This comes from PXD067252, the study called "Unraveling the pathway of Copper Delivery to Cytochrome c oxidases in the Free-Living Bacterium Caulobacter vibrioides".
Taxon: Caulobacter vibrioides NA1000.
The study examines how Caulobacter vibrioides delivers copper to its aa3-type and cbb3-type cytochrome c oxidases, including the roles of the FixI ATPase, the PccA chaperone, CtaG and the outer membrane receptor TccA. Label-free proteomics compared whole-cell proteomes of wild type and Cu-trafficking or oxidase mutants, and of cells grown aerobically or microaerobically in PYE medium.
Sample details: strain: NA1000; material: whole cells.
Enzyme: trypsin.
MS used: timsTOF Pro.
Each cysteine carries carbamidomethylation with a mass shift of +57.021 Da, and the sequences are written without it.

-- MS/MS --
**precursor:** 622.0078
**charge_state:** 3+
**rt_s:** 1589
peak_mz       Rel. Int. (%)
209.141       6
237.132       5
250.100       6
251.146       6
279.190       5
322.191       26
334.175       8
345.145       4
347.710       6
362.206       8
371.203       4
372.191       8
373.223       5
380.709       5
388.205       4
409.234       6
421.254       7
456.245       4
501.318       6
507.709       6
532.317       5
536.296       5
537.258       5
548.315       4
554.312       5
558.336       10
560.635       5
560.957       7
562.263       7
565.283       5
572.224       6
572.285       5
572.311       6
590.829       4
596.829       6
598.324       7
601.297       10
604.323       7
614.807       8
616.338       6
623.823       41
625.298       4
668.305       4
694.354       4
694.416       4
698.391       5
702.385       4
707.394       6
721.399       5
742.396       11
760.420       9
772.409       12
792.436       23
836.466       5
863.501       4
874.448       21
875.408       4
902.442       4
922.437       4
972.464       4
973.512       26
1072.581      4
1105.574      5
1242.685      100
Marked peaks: 373.22 is y3 | 501.32 is y4 | 558.34 is y5 | 874.45 is y8 | 973.51 is y9 | 1072.58 is y10 | 572.31 is y11^2 | 1242.69 is y12 | 560.64 is y16^3 | 322.19 is b3 | 421.25 is b4 | 721.40 is b7 | 792.44 is b8 | 596.83 is b12^2 | 742.40 is y7-17 | 371.20 is y7-18^2 | 604.32 is b6-18 | 388.21 is b8-17^2 | 836.47 is b17-18^2 | 616.34 is parent-17^3 | 372.19 is internal SNVA
ID: ALHVSNVAVVDSNGKPTR
Confidence in the match: near certain, 99%
Mods: none; Bonds covered: 12 of 17; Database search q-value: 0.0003; Source protein: Large ribosomal subunit protein uL24 (rplX, B8H4E5); Species: Caulobacter vibrioides; Order not shown by the fragments: A1-L2, S5-N6, D11-S12, P16-R18